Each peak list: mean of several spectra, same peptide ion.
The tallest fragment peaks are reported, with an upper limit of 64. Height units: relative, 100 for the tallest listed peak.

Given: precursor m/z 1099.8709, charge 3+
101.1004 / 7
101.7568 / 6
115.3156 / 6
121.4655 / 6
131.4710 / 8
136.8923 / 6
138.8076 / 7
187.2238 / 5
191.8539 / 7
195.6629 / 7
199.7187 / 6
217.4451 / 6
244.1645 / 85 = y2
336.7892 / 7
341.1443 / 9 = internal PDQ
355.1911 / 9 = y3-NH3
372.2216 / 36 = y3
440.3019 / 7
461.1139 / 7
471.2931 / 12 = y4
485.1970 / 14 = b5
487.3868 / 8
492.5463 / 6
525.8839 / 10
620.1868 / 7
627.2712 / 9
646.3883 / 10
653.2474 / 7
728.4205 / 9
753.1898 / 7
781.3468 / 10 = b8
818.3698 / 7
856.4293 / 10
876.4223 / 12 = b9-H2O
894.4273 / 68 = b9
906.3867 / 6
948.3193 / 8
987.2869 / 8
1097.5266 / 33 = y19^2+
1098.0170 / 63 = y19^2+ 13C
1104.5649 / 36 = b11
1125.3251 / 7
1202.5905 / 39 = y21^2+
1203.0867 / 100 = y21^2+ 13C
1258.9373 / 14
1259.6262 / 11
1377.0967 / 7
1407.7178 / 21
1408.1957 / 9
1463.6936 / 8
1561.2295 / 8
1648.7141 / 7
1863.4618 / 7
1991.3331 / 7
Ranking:
  GSPDQPQALPLPEQAQEQAQEQAQEQVQPK (0.90)
Formula: C139H221N41O52
Backbone bonds with an ion: 7 of 29

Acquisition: Species of origin: Mus musculus. The method of fragmentation was HCD.